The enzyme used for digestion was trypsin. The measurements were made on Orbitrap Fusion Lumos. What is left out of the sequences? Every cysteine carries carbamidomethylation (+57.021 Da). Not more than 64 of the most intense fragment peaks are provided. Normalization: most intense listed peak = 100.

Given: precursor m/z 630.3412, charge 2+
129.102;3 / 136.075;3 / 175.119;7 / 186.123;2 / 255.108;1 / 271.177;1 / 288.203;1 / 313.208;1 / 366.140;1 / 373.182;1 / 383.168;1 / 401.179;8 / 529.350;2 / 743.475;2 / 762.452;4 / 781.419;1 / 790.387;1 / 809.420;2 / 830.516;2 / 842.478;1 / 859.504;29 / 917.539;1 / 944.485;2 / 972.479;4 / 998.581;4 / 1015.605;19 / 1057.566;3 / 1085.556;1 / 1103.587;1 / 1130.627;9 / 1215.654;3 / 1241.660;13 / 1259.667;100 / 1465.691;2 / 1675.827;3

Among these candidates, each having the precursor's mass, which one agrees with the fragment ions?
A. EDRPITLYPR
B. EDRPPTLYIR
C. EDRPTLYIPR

Selected: B, EDRPPTLYIR.

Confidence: secure
Annotated peaks: {"y1": 175.119, "y2": 288.203, "y6": 762.452, "y7": 859.504, "y8": 1015.605, "y9": 1130.627, "b3": 401.179, "b7": 809.420, "b8": 972.479, "b9": 1085.556, "y2-17": 271.177, "y7-17": 842.478, "y8-17": 998.581, "b3-18": 383.168, "a3": 373.182, "a7": 781.419, "a8": 944.485, "a9": 1057.566, "precursor": 1259.667, "imm(Y)": 136.075}